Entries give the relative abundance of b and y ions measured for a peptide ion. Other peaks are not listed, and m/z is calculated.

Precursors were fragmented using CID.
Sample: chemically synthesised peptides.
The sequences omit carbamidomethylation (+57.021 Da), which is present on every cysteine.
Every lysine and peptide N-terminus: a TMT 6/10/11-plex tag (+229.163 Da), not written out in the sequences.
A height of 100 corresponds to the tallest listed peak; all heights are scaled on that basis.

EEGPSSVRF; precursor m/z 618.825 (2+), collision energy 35
322.19 1 <y2>
359.21 5 <b1>
488.26 13 <b2>
536.29 20 <b8++>
545.28 100 <b3>
595.32 1 <y5>
692.37 2 <y6>
729.36 4 <b5>
749.39 18 <y7>
816.39 6 <b6>
878.44 7 <y8>
915.46 6 <b7>

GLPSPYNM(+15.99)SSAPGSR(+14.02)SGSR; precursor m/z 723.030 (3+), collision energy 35
287.19 20 <b1>
288.66 3 <y5++>
319.17 3 <y3>
332.18 4 <y6++>
360.69 1 <y7++>
400.28 59 <b2>
406.20 6 <y4>
409.22 17 <y8++>
444.74 13 <y9++>
488.25 11 <y10++>
497.33 3 <b3>
531.77 6 <y11++>
576.32 1 <y5>
584.36 47 <b4>
605.29 3 <y12++>
662.31 4 <y13++>
663.35 2 <y6>
681.41 5 <b5>
743.84 9 <y14++>
792.37 9 <y15++>
817.43 12 <y8>
835.88 3 <y16++>
844.48 19 <b6>
881.44 5 <b15++>
884.41 100 <y17++>
888.46 4 <y9>
924.96 2 <b16++>
940.95 6 <y18++>
953.47 1 <b17++>
958.52 29 <b7>
975.50 33 <y10>
996.99 13 <b18++>
1062.53 3 <y11>
1105.55 2 <b8>
1192.59 2 <b9>
1279.62 2 <b10>
1350.66 5 <b11>

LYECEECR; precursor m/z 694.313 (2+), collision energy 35
335.15 69 <y2>
343.25 23 <b1>
464.19 25 <y3>
506.32 22 <b2>
593.23 4 <y4>
635.36 45 <b3>
753.27 38 <y5>
795.39 17 <b4>
882.31 18 <y6>
924.43 57 <b5>
1045.37 56 <y7>
1053.48 100 <b6>
1213.51 16 <b7>

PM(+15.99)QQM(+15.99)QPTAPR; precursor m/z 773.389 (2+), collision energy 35
541.31 100 <y5>
877.41 33 <b5>
1005.47 67 <b6>
1274.61 33 <b9>

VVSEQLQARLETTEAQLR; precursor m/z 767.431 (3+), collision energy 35
288.20 3 <y2>
329.24 30 <b1>
416.26 4 <y3>
428.31 25 <b2>
487.30 78 <y4>
515.34 14 <b3>
608.84 6 <y10++>
616.34 17 <y5>
620.86 48 <b9++>
644.38 55 <b4>
677.41 13 <b10++>
708.38 7 <y12++>
717.39 17 <y6>
741.93 48 <b11++>
772.44 41 <b5>
792.45 9 <b12++>
818.44 58 <y7>
828.96 100 <y14++>
842.98 20 <b13++>
885.52 41 <b6>
893.48 20 <y15++>
907.50 93 <b14++>
936.99 29 <y16++>
943.02 30 <b15++>
947.48 29 <y8>
986.53 71 <y17++>
1007.04 52 <b16++>
1013.58 12 <b7>
1060.56 36 <y9>
1063.59 59 <b17++>
1084.62 7 <b8>
1482.85 1 <b11>
1656.90 3 <y14>

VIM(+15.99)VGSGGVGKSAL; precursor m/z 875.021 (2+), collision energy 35
329.24 33 <b1>
442.32 44 <b2>
589.36 22 <b3>
688.43 11 <b4>
704.45 44 <y5>
730.44 33 <b11++>
745.45 11 <b5>
773.96 33 <b12++>
809.47 44 <b13++>
860.54 11 <y7>
917.56 33 <y8>
1004.59 22 <y9>
1045.59 22 <b9>
1061.62 100 <y10>
1160.68 44 <y11>
1307.72 22 <y12>
1420.80 22 <y13>

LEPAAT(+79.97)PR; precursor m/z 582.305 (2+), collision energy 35
175.12 6 <y1>
272.17 100 <y2>
343.25 3 <b1>
453.19 2 <y3>
472.30 18 <b2>
524.22 24 <y4>
569.35 2 <b3>
595.26 2 <y5>
640.39 2 <b4>
692.31 9 <y6>
711.42 3 <b5>
821.36 1 <y7>
892.44 3 <b6>
989.49 1 <b7>

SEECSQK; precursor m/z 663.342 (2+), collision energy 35
317.20 24 <b1>
376.28 100 <y1>
440.72 5 <y5++>
446.24 69 <b2>
504.33 49 <y2>
505.24 29 <y6++>
575.29 86 <b3>
591.37 71 <y3>
735.32 37 <b4>
751.40 89 <y4>
822.35 23 <b5>
880.44 73 <y5>
950.41 54 <b6>
1009.48 52 <y6>

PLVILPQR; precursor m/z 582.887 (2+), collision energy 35
175.12 9 <y1>
400.23 19 <y3>
440.31 32 <b2>
513.31 18 <y4>
539.38 49 <b3>
626.40 42 <y5>
652.46 62 <b4>
725.47 35 <y6>
765.54 100 <b5>
838.55 14 <y7>
990.65 19 <b7>